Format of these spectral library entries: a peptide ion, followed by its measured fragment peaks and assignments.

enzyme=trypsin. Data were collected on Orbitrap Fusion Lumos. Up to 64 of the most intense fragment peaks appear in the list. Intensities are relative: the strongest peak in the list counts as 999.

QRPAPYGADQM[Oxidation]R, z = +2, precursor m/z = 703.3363
175.119, 32 <y(1)>;
250.130, 11;
251.114, 19;
261.156, 41;
267.157, 13 <b(2)-H2O>;
268.141, 109 <b(2)-NH3>;
285.168, 68 <b(2)>;
296.197, 15;
348.167, 11;
372.188, 17;
386.216, 98 <y(3)-CH4SO>;
390.200, 39;
450.215, 22 <y(3)>;
453.258, 20 <b(4)>;
489.268, 26;
504.211, 17 <y(9)-NH3²⁺>;
590.317, 14;
685.383, 34;
694.830, 14 <parent-NH3²⁺>;
770.397, 12 <b(7)>;
792.366, 16 <y(7)-CH4SO>;
813.439, 16 <a(8)>;
841.437, 17 <b(8)>;
872.398, 11;
884.478, 24;
889.421, 109 <y(8)-CH4SO>;
928.471, 13 <a(9)>;
938.450, 12 <b(9)-H2O>;
939.440, 22 <b(9)-NH3>;
953.418, 25 <y(8)>;
956.464, 172 <b(9)>;
960.456, 18 <y(9)-CH4SO>;
1040.487, 17;
1056.526, 21 <a(10)>;
1057.513, 332 <y(10)-CH4SO>;
1084.530, 17 <b(10)>;
1121.517, 31 <y(10)>;
1139.564, 15;
1167.558, 23 <b(11)-CH4SO>;
1185.574, 12;
1196.579, 21;
1212.615, 20;
1228.574, 19;
1256.619, 72;
1269.642, 14;
1306.633, 40;
1323.647, 206;
1341.671, 999;
1387.648, 59
P(correct): 99%

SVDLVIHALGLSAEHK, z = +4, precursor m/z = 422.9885
141.102, 49;
147.113, 54 <y(1)>;
156.077, 39;
159.113, 908 <a(2)>;
166.061, 54;
169.134, 58;
183.113, 72 <internal LS-H2O>;
185.165, 69;
187.108, 128 <b(2)>;
197.129, 247;
201.124, 999 <internal LS>;
209.104, 138 <internal HA>;
211.144, 232;
229.119, 211 <internal DL>;
234.124, 39;
251.150, 121 <internal IH>;
266.162, 130 <y(2)-H2O>;
267.109, 61 <internal EH>;
282.218, 41;
284.172, 238 <y(2)>;
292.202, 277;
302.135, 42 <b(3)>;
304.178, 50;
310.214, 488;
311.196, 39;
322.188, 122 <internal IHA>;
328.188, 74 <internal VDL>;
350.219, 165 <internal VIH>;
357.178, 102;
379.210, 51 <internal HALG>;
395.204, 70 <y(3)-H2O>;
395.303, 85;
413.215, 67 <y(3)>;
421.257, 104 <internal VIHA>;
425.179, 63 <internal SAEH>;
484.253, 132 <y(4)>;
492.294, 58;
503.283, 127;
534.340, 64;
553.278, 55 <y(5)-H2O>;
571.285, 389 <y(5)>;
578.331, 94;
591.362, 60;
595.285, 50;
616.367, 333;
649.368, 127;
684.367, 50 <y(6)>;
704.443, 54;
723.379, 58 <y(7)-H2O>;
741.390, 320 <y(7)>;
762.445, 40;
779.406, 128;
797.417, 44;
819.474, 126;
836.463, 71 <y(8)-H2O>;
854.473, 320 <y(8)>;
907.500, 85 <y(9)-H2O>;
916.465, 57;
925.510, 438 <y(9)>;
934.480, 61;
1044.559, 101 <y(10)-H2O>;
1062.571, 549 <y(10)>;
1175.653, 79 <y(11)>;
1274.720, 59 <y(12)>
P(correct): 99%

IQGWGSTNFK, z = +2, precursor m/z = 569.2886
120.080, 44 <immonium F>;
129.102, 35 <y(1)-H2O>;
130.086, 15 <y(1)-NH3>;
131.118, 196;
147.113, 35 <y(1)>;
159.092, 66 <immonium W>;
168.076, 19;
185.165, 16;
187.087, 21;
208.097, 56;
214.155, 28 <a(2)>;
216.098, 15 <internal TN>;
225.123, 125 <b(2)-NH3>;
242.150, 193 <b(2)>;
244.108, 28 <internal GW>;
294.182, 79 <y(2)>;
299.172, 85 <b(3)>;
327.144, 24;
337.129, 13;
355.141, 26;
360.152, 16 <internal GSTN>;
371.166, 39;
391.197, 45 <y(3)-NH3>;
408.224, 105 <y(3)>;
411.693, 35 <y(7)-NH3²⁺>;
412.163, 40;
457.256, 17;
471.201, 18;
481.183, 13;
489.212, 14;
492.245, 26 <y(4)-NH3>;
499.196, 14;
507.221, 33;
509.271, 97 <y(4)>;
543.256, 19;
585.240, 13;
586.229, 18;
596.303, 111 <y(5)>;
603.254, 13;
618.290, 16;
635.313, 31 <y(6)-H2O>;
636.304, 32 <y(6)-NH3>;
653.325, 444 <y(6)>;
705.300, 16;
713.296, 23;
715.284, 25;
722.323, 17;
732.317, 19;
733.299, 35;
750.324, 43;
776.378, 16;
822.379, 18 <y(7)-NH3>;
839.401, 193 <y(7)>;
860.389, 27;
861.378, 47;
878.410, 46 <y(8)-H2O>;
879.404, 65 <y(8)-NH3>;
896.424, 999 <y(8)>;
924.440, 50;
989.450, 44;
1006.472, 347 <y(9)-H2O>;
1007.453, 277 <y(9)-NH3>;
1024.482, 80 <y(9)>;
1102.530, 25
P(correct): 99%

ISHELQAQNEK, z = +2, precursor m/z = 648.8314
129.102, 87 <y(1)-H2O>;
147.113, 72 <y(1)>;
169.133, 138;
175.119, 74;
185.091, 28;
197.128, 173;
200.139, 46;
215.139, 45;
218.149, 269;
225.097, 54;
235.108, 59;
258.144, 42 <y(2)-H2O>;
267.109, 44;
268.165, 225;
286.177, 26;
300.118, 31;
317.219, 30;
320.171, 26 <b(3)-H2O>;
332.161, 116;
338.182, 41 <b(3)>;
339.203, 25;
354.138, 31 <internal SHE>;
373.170, 35 <y(3)-NH3>;
390.198, 42 <y(3)>;
396.260, 35;
403.234, 45;
414.271, 999;
431.227, 76;
451.708, 36;
474.271, 50;
485.308, 84;
501.235, 30 <y(4)-NH3>;
502.264, 93;
528.734, 25;
537.735, 28;
552.739, 32;
554.250, 36;
559.746, 62;
571.036, 23;
574.751, 97;
589.290, 52 <y(5)>;
592.284, 64 <y(10)²⁺>;
595.281, 30;
596.769, 24;
602.089, 29;
616.416, 26;
630.275, 38;
631.289, 53;
639.318, 45;
663.279, 24;
699.351, 23;
703.320, 34;
708.367, 27 <b(6)>;
717.356, 36 <y(6)>;
794.393, 23;
813.407, 29 <y(7)-NH3>;
825.314, 29;
830.431, 127 <y(7)>;
932.427, 100;
941.452, 24;
959.477, 125 <y(8)>;
1053.402, 38;
1096.536, 154 <y(9)>;
1186.583, 25
P(correct): 99%